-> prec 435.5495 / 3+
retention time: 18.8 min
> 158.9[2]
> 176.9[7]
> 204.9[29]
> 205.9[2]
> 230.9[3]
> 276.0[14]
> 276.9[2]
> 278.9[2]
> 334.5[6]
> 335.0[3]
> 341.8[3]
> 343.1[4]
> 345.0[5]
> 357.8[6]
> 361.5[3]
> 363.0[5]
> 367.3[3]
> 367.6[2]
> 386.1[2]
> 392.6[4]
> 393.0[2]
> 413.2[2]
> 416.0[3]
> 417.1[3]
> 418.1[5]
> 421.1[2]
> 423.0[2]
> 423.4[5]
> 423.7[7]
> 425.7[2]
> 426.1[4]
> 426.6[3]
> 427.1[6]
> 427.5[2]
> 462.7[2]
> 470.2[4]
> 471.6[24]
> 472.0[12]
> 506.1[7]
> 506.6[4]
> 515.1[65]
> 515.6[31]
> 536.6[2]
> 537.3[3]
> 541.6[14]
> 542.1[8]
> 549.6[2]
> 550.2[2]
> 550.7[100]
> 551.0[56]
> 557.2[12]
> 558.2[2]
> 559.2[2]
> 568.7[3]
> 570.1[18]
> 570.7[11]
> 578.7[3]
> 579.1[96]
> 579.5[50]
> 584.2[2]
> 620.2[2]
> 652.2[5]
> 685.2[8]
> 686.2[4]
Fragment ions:
- b2, 204.9
- y2 or b3, 276.0
- b4-H2O, 345.0
- b4, 363.0
- y7^2+, 392.6
- y3, 413.2
- b5-H2O, 416.0
- y4, 470.2
- y9^2+, 471.6
- y10^2+ or b11^2+, 515.1
- y11-H2O^2+, 541.6
- y11^2+, 550.7
- y5, 557.2
- y5 iso1, 558.2
- y12-H2O^2+, 570.1
- y12^2+, 579.1
- b7, 620.2
- y6, 685.2
- y6 iso1, 686.2
Candidate: FGASASVQSGHTR [very high, 99%]
Precursor mass error: -0.2 ppm | Intensity explained: 58% | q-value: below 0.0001 | Protein match: Acyloxyacyl hydrolase (HLI17_17455, A0A7Y2R6I2) | Location: 37-49 | Observed mass: 1303.627 Da

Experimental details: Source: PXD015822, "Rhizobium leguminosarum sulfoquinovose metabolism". The sample under study is from Rhizobium cf. leguminosarum. Sample conditions: material: whole cell lysate; treatment: sulfoquinovose. Proteins were cut into peptides with trypsin. Data were collected with CID fragmentation on LTQ Orbitrap Elite. Fragments were measured at unit resolution, so match them within 0.5 m/z.